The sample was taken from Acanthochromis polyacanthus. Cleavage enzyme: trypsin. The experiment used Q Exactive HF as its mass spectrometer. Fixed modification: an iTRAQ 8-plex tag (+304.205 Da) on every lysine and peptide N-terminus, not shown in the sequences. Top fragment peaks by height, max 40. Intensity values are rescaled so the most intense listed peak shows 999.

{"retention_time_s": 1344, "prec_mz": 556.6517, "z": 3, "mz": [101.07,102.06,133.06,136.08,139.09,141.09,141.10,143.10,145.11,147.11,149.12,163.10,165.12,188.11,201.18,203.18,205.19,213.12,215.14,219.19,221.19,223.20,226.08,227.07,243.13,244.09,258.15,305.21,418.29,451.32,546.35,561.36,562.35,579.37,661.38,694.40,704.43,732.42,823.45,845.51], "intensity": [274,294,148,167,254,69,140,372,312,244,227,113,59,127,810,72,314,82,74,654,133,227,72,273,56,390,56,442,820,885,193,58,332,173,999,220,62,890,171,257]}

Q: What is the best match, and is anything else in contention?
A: LQDALEDQK
P(correct): 0.99
Could also be: none in contention

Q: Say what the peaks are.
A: 101.07 Imm-Q; 102.06 Imm-E; 215.14 LE-CO internal; 243.13 LE internal; 244.09 QD internal; 305.21 tag ion; 418.29 b1; 451.32 y1; 546.35 b2; 561.36 y2-H2O; 562.35 y2-NH3; 579.37 y2; 661.38 b3; 694.40 y3; 732.42 b4; 823.45 y4